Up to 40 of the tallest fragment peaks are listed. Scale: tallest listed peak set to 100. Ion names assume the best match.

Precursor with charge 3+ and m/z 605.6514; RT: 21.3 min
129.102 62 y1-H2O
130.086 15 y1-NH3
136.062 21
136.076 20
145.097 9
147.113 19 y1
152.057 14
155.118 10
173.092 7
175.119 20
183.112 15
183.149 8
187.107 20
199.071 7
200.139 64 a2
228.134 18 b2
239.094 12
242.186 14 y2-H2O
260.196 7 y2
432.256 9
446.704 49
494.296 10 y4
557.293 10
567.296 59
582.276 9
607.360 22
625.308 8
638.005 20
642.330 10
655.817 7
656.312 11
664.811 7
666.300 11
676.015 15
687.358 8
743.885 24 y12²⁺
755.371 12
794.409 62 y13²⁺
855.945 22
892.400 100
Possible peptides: {"NLTNEEVREHVSFLK": 0.90}
PTMs: none
Molecular formula: C79H127N23O26
Theoretical neutral mass: 1813.9323 Da
Share of listed intensity explained: 35%
Backbone bonds with an ion: 5 of 14
Protein: TonB-dependent receptor (CCNA_00214, A0A0H3C421)
Position in protein: 649-663
Protein's organism: Caulobacter vibrioides
Neutral mass: 1813.932 Da

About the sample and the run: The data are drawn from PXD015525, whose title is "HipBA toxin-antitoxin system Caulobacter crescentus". The sample originates from Caulobacter vibrioides NA1000. The sample: strain: NA1000; material: cells; genotype: wild type; time: exponential phase; medium: PYE; extract: SCX fraction, IMAC phosphopeptide enrichment. Digestion enzyme: trypsin. Peptides were fragmented with HCD and the spectra were recorded on Q Exactive.